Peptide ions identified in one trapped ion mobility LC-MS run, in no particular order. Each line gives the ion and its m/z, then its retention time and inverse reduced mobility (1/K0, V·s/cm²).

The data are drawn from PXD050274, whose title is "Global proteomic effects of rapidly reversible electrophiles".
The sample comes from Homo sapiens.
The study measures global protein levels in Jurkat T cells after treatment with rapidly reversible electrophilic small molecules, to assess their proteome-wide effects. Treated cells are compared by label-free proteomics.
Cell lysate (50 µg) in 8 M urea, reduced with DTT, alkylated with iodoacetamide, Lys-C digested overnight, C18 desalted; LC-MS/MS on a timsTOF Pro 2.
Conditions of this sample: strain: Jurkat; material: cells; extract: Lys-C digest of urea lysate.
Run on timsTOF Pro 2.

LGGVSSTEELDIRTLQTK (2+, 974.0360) RT 31.2 min; 1/K0 = 1.250
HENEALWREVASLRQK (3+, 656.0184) RT 29.5 min; 1/K0 = 0.914
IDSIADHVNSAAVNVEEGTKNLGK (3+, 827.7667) RT 32.0 min; 1/K0 = 1.076
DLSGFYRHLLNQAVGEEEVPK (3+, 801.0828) RT 42.4 min; 1/K0 = 1.015
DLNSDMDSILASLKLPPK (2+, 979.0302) RT 49.9 min; 1/K0 = 1.176
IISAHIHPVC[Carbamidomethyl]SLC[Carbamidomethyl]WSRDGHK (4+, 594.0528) RT 25.7 min; 1/K0 = 0.902
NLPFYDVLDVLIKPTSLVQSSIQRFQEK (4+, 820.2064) RT 55.9 min; 1/K0 = 1.045
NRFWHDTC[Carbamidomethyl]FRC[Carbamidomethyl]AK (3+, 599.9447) RT 21.8 min; 1/K0 = 0.862
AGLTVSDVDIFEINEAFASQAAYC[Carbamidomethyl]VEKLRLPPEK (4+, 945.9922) RT 51.0 min; 1/K0 = 1.096
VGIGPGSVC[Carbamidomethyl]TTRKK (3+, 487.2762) RT 17.9 min; 1/K0 = 0.773
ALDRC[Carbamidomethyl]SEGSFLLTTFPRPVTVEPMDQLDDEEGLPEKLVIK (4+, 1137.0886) RT 44.4 min; 1/K0 = 1.160
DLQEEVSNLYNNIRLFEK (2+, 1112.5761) RT 49.6 min; 1/K0 = 1.272
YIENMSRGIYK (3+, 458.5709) RT 23.8 min; 1/K0 = 0.770
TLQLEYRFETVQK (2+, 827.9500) RT 31.1 min; 1/K0 = 1.082
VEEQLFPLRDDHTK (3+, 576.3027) RT 27.6 min; 1/K0 = 0.843
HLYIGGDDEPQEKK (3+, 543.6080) RT 19.1 min; 1/K0 = 0.862
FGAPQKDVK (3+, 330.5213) RT 15.6 min; 1/K0 = 0.714
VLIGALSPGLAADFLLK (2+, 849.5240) RT 51.5 min; 1/K0 = 1.129
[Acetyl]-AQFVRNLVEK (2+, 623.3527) RT 40.1 min; 1/K0 = 0.924
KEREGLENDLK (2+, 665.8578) RT 16.5 min; 1/K0 = 0.932
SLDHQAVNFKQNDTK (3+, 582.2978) RT 19.9 min; 1/K0 = 0.867
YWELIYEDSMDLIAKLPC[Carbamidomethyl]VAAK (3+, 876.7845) RT 53.7 min; 1/K0 = 1.071
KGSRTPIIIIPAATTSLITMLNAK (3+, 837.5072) RT 46.0 min; 1/K0 = 1.158
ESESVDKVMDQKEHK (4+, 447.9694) RT 16.5 min; 1/K0 = 0.728
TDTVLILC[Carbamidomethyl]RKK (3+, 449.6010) RT 23.0 min; 1/K0 = 0.726
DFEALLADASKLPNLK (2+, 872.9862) RT 46.1 min; 1/K0 = 1.178
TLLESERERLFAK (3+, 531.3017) RT 29.0 min; 1/K0 = 0.807
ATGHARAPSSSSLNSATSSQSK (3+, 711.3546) RT 14.5 min; 1/K0 = 0.886
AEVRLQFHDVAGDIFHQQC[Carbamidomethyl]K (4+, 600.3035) RT 32.5 min; 1/K0 = 0.895
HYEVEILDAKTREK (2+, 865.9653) RT 22.5 min; 1/K0 = 1.123
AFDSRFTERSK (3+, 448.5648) RT 19.0 min; 1/K0 = 0.737
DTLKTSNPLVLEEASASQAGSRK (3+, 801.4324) RT 28.5 min; 1/K0 = 1.087
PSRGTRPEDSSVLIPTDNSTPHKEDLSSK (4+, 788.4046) RT 22.0 min; 1/K0 = 0.976
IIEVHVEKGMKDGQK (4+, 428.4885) RT 21.6 min; 1/K0 = 0.759
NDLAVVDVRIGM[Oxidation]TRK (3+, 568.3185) RT 27.2 min; 1/K0 = 0.846
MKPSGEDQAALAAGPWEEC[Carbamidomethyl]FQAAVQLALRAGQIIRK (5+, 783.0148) RT 53.7 min; 1/K0 = 1.022
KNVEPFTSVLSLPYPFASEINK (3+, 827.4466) RT 46.3 min; 1/K0 = 0.961
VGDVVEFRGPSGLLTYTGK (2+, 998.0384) RT 36.5 min; 1/K0 = 1.224
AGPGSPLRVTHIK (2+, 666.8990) RT 20.5 min; 1/K0 = 0.972
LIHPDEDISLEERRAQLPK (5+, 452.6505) RT 27.1 min; 1/K0 = 0.810
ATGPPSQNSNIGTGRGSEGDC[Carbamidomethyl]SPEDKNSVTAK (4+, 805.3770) RT 18.1 min; 1/K0 = 0.966
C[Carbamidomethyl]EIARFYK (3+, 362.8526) RT 23.3 min; 1/K0 = 0.703
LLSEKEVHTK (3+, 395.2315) RT 15.1 min; 1/K0 = 0.713
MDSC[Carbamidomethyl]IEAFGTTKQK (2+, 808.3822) RT 24.9 min; 1/K0 = 1.120
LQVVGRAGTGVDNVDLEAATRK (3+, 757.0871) RT 27.4 min; 1/K0 = 1.039
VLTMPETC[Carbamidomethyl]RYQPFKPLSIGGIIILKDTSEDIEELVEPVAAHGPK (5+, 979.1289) RT 51.6 min; 1/K0 = 1.191
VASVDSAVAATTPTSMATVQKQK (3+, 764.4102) RT 27.1 min; 1/K0 = 1.058
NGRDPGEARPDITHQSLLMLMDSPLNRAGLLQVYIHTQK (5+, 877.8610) RT 44.0 min; 1/K0 = 1.105
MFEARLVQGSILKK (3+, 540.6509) RT 29.5 min; 1/K0 = 0.833
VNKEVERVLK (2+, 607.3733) RT 17.9 min; 1/K0 = 0.935
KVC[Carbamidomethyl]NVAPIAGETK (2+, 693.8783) RT 19.5 min; 1/K0 = 0.963
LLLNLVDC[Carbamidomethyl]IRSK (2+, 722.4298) RT 38.0 min; 1/K0 = 1.065
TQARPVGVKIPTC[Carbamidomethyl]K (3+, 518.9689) RT 20.7 min; 1/K0 = 0.867
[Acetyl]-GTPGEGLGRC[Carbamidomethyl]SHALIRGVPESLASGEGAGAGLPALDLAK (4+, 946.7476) RT 39.2 min; 1/K0 = 1.178
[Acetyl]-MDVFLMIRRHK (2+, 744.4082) RT 39.1 min; 1/K0 = 1.037
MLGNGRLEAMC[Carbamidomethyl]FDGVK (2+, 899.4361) RT 32.6 min; 1/K0 = 1.124
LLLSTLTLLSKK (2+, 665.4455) RT 39.1 min; 1/K0 = 1.034
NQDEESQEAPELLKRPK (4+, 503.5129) RT 22.1 min; 1/K0 = 0.798
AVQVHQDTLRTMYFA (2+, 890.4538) RT 31.7 min; 1/K0 = 1.130
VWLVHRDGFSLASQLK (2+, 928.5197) RT 33.5 min; 1/K0 = 1.162
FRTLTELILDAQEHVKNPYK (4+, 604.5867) RT 40.3 min; 1/K0 = 0.841
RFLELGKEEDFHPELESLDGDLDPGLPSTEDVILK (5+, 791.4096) RT 42.5 min; 1/K0 = 1.073
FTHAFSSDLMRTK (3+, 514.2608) RT 25.3 min; 1/K0 = 0.828
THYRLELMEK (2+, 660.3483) RT 24.0 min; 1/K0 = 0.984
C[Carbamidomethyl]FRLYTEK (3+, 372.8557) RT 23.6 min; 1/K0 = 0.717
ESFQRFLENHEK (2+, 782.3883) RT 26.9 min; 1/K0 = 1.031
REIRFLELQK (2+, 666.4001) RT 27.0 min; 1/K0 = 0.981
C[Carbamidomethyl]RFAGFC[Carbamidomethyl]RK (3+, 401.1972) RT 18.2 min; 1/K0 = 0.733
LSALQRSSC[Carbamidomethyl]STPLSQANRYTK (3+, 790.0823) RT 24.0 min; 1/K0 = 1.046
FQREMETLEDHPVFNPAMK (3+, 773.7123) RT 30.9 min; 1/K0 = 1.058